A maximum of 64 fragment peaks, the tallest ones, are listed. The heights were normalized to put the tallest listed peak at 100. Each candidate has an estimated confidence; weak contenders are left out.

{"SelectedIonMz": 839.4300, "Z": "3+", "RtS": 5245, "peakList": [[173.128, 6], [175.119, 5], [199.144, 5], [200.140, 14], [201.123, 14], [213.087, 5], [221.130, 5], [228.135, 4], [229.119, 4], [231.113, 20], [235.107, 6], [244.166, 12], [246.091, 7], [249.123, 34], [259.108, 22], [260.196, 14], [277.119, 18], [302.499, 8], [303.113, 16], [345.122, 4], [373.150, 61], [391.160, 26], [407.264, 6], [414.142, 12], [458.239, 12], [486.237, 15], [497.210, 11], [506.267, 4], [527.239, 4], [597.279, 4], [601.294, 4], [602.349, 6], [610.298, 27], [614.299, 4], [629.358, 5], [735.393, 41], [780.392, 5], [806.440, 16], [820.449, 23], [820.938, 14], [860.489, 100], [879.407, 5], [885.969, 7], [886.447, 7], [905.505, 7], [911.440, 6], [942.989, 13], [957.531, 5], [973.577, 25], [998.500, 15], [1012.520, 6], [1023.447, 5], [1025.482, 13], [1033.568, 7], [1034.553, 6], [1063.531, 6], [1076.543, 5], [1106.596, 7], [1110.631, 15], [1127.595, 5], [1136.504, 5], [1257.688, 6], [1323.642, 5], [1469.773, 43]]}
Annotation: [(260.20, "y2 +LK"), (407.26, "y3 +F"), (860.49, "y7"), (973.58, "y8 +I"), (1110.63, "y9 +H"), (1257.69, "y10 +F"), (629.36, "y10^2"), (1469.77, "y12 +PD"), (735.39, "y12^2"), (820.45, "y14^2 +GL"), (885.97, "y15^2 +M"), (942.99, "y16^2 +N"), (277.12, "b2 +EF"), (391.16, "b3 +N"), (998.50, "y17-NH3^2"), (259.11, "b2-H2O"), (373.15, "b3-H2O"), (486.24, "b4-H2O"), (614.30, "b5-H2O"), (249.12, "a2"), (200.14, "internal-NL-CO"), (213.09, "internal-PD"), (228.14, "internal-NL"), (246.09, "internal-NM"), (303.11, "internal-NMG"), (601.29, "internal-PENLF"), (610.30, "internal-PDFHI")]
Proposed peptide: EFNLQNMGLPDFHIPENLFLK
Match confidence: 0.99
Modifications: none; Formula: C117H174N28O32S; Mass error: +4.4 ppm; Intensity explained: 67%; Cleavages seen: 12 of 20; Source protein: Apolipoprotein B-100 (APOB, P04114); Location: 1260-1280; Precursor neutral mass: 2515.268 Da; Order taken from the database: E1-F2, L4-Q5, G8-L9, P10-D11, P15-L18, L20-K21

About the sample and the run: Source species: Homo sapiens. Experimental condition: material: depleted plasma; time: baseline; treatment: none (pre-treatment); clinical group: axial spondyloarthritis, responder. The sample was digested using trypsin. The instrument in this experiment was Q Exactive HF.